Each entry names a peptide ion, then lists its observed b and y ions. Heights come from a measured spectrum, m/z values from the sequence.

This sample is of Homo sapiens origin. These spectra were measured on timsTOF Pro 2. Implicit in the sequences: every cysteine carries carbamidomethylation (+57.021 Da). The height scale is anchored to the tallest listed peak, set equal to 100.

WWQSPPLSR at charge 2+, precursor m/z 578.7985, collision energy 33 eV
262.151 20 (y(2))
373.166 20 (b(2))
375.235 16 (y(3))
472.288 34 (y(4))
501.224 13 (b(3))
569.341 26 (y(5))
588.257 24 (b(4))
656.373 43 (y(6))
784.431 100 (y(7))
970.510 17 (y(8))

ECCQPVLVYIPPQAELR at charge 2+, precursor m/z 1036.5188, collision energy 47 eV
417.246 21 (y(3))
450.111 15 (b(3))
488.283 32 (y(4))
578.170 20 (b(4))
713.394 6 (y(6))
774.291 15 (b(6))
810.447 100 (y(7))
887.375 10 (b(7))
923.531 21 (y(8))
986.443 23 (b(8))
1086.594 20 (y(9))
1149.507 8 (b(9))
1185.663 22 (y(10))
1262.591 29 (b(10))
1298.747 11 (y(11))
1397.815 18 (y(12))
1494.868 15 (y(13))

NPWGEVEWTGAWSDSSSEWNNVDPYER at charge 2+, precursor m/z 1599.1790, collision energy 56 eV
455.204 84 (b(4))
564.278 84 (y(4))
584.246 8 (b(5))
679.305 71 (y(5))
683.315 82 (b(6))
778.373 100 (y(6))
812.357 61 (b(7))
892.416 44 (y(7))
998.437 44 (b(8))
1413.622 41 (b(12))
1615.681 8 (b(14))

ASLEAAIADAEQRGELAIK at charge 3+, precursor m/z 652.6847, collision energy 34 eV
260.197 21 (y(2))
272.160 18 (b(3))
331.234 20 (y(3))
401.203 39 (b(4))
444.318 25 (y(4))
457.775 19 (y(8)(2+))
472.240 25 (b(5))
522.296 27 (y(9)(2+))
543.277 22 (b(6))
557.814 45 (y(10)(2+))
573.361 12 (y(5))
615.328 28 (y(11)(2+))
630.382 37 (y(6))
650.846 55 (y(12)(2+))
656.361 12 (b(7))
707.388 50 (y(13)(2+))
742.907 92 (y(14)(2+))
778.426 100 (y(15)(2+))
786.483 10 (y(7))
842.947 44 (y(16)(2+))
899.489 27 (y(17)(2+))
914.542 12 (y(8))
943.005 22 (y(18)(2+))
1042.505 8 (b(11))
1043.584 8 (y(9))
1114.621 10 (y(10))
1229.648 8 (y(11))
1300.686 10 (y(12))
1484.807 10 (y(14))
1555.844 6 (y(15))

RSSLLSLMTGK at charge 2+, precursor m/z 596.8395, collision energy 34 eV
436.222 100 (y(4))
444.257 57 (b(4))
557.341 74 (b(5))
644.373 54 (b(6))
757.457 68 (b(7))
888.497 65 (b(8))
989.545 78 (b(9))
1046.566 91 (b(10))

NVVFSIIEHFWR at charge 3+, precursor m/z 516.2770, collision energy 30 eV
361.198 43 (y(2))
444.230 64 (y(6)(2+))
500.772 46 (y(7)(2+))
508.267 29 (y(3))
544.288 47 (y(8)(2+))
617.822 28 (y(9)(2+))
645.326 29 (y(4))
667.356 100 (y(10)(2+))
774.368 19 (y(5))
887.452 54 (y(6))
1000.536 47 (y(7))
1087.568 20 (y(8))
1234.637 34 (y(9))